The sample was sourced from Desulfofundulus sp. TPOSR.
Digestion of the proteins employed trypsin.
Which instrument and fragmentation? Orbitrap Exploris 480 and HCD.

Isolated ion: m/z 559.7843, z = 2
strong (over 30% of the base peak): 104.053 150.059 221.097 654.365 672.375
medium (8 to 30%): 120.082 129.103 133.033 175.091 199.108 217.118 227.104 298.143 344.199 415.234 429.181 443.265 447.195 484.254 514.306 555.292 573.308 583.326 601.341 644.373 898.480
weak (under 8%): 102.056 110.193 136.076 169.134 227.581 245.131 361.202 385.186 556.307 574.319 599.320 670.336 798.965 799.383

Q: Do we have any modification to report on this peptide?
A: No, none to report.

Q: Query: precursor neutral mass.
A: 1117.554 Da [(m/z − 1.00728) × 2].

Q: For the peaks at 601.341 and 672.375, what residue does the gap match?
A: That is a gap of 71.034, so it matches alanine (A) (residue mass 71.037).

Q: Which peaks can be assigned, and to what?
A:
150.059 y1
221.097 y2
447.195 y4
344.199 b3
443.265 b4
514.306 b5
601.341 b6
672.375 b7
898.480 b9
429.181 y4-H2O
583.326 b6-H2O
654.365 b7-H2O
169.134 a2
199.108 int(PE-CO)
227.104 int(PE)
245.131 int(PF)
298.143 int(APE)
415.234 int(PFVA)
573.308 int(PFVASA)
102.056 Imm-E
104.053 Imm-M
120.082 Imm-F

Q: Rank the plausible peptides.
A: VPFVASAPEAM
Confidence in the match: high, 98%

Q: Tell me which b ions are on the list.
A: b3, b4, b5, b6, b7 and b9.

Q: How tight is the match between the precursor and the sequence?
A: The theoretical value, m/z 559.7812, yields a relative error of +5.6 ppm.